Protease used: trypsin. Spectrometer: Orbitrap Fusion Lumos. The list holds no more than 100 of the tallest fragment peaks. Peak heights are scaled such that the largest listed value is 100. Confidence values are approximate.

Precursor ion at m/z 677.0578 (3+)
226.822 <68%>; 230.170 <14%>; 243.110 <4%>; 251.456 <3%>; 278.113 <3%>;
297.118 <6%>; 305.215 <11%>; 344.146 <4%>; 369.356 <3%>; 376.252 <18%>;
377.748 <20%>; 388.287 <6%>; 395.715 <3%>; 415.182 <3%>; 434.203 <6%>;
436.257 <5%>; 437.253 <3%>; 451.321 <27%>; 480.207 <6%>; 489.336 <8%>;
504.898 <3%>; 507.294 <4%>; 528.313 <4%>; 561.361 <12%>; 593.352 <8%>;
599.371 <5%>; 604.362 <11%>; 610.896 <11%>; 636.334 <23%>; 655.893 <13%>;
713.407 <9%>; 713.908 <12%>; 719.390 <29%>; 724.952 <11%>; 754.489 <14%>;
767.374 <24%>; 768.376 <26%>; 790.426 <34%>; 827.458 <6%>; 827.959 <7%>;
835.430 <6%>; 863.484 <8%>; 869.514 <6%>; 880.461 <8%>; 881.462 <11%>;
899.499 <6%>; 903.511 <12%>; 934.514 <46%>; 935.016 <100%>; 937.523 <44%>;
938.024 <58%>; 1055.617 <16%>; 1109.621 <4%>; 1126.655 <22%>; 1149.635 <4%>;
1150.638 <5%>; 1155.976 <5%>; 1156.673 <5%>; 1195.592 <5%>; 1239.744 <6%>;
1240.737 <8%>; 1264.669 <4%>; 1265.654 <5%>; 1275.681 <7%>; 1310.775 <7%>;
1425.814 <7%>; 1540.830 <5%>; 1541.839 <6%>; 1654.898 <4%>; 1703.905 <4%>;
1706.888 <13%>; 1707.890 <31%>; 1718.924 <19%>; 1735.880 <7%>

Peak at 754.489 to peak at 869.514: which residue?
The distance between the peaks is 115.025, which fits the residue mass of aspartate (D), 115.027.

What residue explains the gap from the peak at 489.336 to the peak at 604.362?
Spacing 115.026 -> aspartate (D), residue mass 115.027.

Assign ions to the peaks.
y3 (754.489) | y3²⁺ (377.748) | y4 (869.514) | y6 (1055.617) | y6²⁺ (528.313) | y7 (1126.655) | y8 (1239.744) | y9 (1310.775) | y9²⁺ (655.893) | y10 (1425.814) | y10²⁺ (713.407) | y11 (1540.830) | y12²⁺ (827.458) | b1 (376.252) | b2 (489.336) | b3 (604.362) | b4 (719.390) | b5 (790.426) | b6 (903.511) | b10 (1275.681) | y7-NH3 (1109.621) | internal LDD (344.146) | internal LDDA (415.182) | cleaved tag (305.215) | y10²⁺ iso1 (713.908) | y12²⁺ iso1 (827.959) | y8 iso1 (1240.737) | y11 iso1 (1541.839)

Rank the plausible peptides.
(+304.21)-ALDDAIASVDK(+304.21)FR
Confidence: high, 99%
Lower-ranked matches: -

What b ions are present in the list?
b1, b2, b3, b4, b5, b6 and b10.

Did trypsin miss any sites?
Cleavage was missed after K11, for a total of 1.